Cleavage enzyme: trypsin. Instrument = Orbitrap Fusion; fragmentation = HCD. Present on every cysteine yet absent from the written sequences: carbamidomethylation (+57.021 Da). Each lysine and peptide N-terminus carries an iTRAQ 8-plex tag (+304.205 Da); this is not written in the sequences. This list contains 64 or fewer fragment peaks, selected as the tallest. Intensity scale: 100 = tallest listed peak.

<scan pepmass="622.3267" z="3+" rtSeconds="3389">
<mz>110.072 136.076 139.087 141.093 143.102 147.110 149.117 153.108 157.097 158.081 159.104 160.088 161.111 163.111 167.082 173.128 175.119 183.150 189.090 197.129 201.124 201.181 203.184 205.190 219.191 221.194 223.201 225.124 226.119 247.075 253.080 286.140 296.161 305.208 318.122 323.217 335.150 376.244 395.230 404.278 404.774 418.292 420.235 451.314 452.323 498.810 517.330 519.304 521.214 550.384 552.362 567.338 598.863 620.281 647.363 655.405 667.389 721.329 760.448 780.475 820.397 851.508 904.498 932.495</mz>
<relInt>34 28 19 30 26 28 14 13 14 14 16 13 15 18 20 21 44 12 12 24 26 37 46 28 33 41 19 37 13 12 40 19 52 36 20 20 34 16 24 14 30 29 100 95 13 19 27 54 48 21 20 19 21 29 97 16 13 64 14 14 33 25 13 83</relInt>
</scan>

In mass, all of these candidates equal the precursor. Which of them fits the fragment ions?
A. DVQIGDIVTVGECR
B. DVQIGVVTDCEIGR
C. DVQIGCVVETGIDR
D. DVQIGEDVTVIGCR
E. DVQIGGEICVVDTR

Final answer: A, DVQIGDIVTVGECR. b and y ions that find a matching peak: 11 for A, 5 for B, 5 for C, 6 for D and 5 for E.

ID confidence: 99%
Labelled peaks: 175.119: y1 | 286.140: int(IGD) | 318.122: y2-NH3 | 335.150: y2 | 420.235: b1 | 519.304: b2 | 521.214: y4 | 620.281: y5 | 647.363: b3 | 721.329: y6 | 760.448: b4 | 820.397: y7 | 904.498: a6 | 932.495: b6